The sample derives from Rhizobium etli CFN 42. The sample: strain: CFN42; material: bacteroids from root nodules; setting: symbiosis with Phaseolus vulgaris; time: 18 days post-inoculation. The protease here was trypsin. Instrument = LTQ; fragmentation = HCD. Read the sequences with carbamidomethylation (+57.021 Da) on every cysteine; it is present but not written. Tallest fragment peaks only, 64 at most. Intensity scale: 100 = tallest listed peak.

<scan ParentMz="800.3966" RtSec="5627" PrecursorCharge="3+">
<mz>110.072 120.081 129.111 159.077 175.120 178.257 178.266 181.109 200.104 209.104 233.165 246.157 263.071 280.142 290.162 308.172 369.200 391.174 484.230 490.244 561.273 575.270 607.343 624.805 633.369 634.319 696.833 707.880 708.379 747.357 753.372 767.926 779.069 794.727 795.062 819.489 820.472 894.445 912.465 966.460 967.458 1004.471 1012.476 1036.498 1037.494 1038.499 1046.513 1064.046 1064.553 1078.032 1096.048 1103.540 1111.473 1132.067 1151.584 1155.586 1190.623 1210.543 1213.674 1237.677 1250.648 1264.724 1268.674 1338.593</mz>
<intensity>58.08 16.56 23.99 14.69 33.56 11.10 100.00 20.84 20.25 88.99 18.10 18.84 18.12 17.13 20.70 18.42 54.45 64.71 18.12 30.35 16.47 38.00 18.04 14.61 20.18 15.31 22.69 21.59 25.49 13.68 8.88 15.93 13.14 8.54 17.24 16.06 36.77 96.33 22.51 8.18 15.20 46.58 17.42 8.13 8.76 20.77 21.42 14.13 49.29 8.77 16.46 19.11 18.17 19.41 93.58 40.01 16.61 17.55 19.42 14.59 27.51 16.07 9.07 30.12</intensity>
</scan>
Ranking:
  HAVAMM[Oxidation]LQNHVSGLPVVDDHGR (weak, 60%)
  HAVAM[Oxidation]MLQNHVSGLPVVDDHGR (weak, 40%)
Taxon: Rhizobium etli
Fragment assignments (top candidate):
110.072: Imm-H
175.120: y1
181.109: a2
209.104: b2
290.162: b3-H2O
308.172: b3
369.200: y3
484.230: y4
575.270: b10++
624.805: b11++
696.833: b13++
753.372: b14++
779.069: prec-CH4SO+++
794.727: prec-NH3+++
795.062: prec-NH3+++ iso1
894.445: y8
1012.476: b9
1046.513: y19++
1064.046: y20-CH4SO++
1064.553: y10
1096.048: y20++
1151.584: y11
1250.648: y12